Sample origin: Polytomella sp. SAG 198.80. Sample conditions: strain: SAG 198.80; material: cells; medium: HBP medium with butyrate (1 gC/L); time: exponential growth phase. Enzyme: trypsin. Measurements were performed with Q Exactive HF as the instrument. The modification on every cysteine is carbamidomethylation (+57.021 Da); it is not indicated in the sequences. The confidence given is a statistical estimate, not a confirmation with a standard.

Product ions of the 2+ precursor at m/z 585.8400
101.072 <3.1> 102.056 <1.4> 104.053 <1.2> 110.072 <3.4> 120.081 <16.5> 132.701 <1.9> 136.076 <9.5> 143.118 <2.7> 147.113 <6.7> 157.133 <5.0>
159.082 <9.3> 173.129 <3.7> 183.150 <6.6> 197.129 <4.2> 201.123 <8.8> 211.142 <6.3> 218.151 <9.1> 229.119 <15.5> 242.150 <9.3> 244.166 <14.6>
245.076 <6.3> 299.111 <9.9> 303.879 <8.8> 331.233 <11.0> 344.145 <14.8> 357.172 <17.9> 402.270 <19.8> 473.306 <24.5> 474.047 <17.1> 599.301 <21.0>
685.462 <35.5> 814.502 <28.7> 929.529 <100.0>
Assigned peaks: [(147.113, "y1 +K"), (218.151, "y2 +A"), (331.233, "y3 +L"), (402.270, "y4 +A"), (473.306, "y5 +A"), (685.462, "y7 +VL"), (814.502, "y8 +E"), (929.529, "y9 +D"), (242.150, "b3 +GAL"), (357.172, "b4 +D"), (201.123, "y2-NH3"), (101.072, "a2"), (229.119, "int LD"), (245.076, "int DE"), (344.145, "int DEV"), (102.056, "E immonium")]
Best hit: GALDEVLAALAK
Estimated probability: 99%
Other possibilities: none
Modifications: none
Elemental formula: C52H91N13O17
Monoisotopic mass: 1169.6656 Da
Measured neutral mass: 1169.665 Da
Order not fixed by the main ion series: G1-L3, V6-L7